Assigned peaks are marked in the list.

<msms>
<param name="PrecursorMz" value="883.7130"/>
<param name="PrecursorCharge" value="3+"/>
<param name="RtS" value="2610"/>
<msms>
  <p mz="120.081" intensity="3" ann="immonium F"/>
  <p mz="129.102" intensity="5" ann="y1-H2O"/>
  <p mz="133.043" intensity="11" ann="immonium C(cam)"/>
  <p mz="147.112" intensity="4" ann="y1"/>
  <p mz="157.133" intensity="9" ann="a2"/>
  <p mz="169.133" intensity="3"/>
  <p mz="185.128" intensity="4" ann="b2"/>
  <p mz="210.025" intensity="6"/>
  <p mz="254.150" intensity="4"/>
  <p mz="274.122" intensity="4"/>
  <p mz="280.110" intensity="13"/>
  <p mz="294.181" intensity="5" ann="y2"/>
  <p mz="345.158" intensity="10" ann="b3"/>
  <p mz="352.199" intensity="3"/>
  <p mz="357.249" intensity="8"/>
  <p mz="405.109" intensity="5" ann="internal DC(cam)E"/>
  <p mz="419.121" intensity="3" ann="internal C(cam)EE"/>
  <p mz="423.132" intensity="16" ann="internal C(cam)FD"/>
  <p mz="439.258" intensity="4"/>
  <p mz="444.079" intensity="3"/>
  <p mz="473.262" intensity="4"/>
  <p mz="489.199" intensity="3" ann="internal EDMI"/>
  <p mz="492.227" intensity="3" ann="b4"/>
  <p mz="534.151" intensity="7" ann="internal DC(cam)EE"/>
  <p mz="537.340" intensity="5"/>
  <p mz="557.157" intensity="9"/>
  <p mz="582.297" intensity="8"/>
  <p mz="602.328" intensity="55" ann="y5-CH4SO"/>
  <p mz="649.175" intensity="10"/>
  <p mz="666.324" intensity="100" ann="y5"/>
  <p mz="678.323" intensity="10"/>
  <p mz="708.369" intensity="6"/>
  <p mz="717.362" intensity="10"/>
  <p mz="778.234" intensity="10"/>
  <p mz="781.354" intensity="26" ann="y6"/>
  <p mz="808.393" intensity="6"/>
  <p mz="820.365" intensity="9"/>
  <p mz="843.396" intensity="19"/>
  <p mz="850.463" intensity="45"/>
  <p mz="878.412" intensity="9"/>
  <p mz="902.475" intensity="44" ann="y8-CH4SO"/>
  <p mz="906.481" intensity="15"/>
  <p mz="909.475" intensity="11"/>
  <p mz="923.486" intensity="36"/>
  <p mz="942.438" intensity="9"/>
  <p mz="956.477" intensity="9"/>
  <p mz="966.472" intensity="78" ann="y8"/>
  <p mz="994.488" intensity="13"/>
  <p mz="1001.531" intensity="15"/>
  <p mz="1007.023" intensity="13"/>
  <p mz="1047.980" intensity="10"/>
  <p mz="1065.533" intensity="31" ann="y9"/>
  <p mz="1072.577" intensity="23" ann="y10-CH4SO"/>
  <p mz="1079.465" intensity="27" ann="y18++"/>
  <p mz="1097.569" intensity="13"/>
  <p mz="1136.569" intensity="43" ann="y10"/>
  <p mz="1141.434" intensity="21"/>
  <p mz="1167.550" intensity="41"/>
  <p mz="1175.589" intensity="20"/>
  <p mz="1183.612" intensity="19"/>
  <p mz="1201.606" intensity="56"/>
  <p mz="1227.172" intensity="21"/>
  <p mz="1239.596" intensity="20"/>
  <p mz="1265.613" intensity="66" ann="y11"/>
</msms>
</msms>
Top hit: ALC(cam)FDC(cam)EEDMIEAVGKDPM(ox)QFK
Confidence: secure, 99%
Modifications: carbamidomethylation on C3, carbamidomethylation on C6 and oxidation on M19 | Chemical formula: C112H173N27O39S4 | Calculated monoisotopic mass: 2648.1267 Da | Intensity explained: 52% | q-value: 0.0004 | Protein: dihydroxy-acid dehydratase (PPAR00522_LOCUS10829, A0A7S0YG48) | Protein positions: 450-471 | Observed mass: 2648.117 Da

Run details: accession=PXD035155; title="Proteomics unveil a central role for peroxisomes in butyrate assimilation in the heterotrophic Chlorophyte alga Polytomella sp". The sample analysed here came from Polytomella sp. SAG 198.80. Sample details: strain: SAG 198.80; material: cells; medium: HBP medium with butyrate (1 gC/L); time: exponential growth phase. The digestion used trypsin. What were the spectra measured on? Q Exactive HF.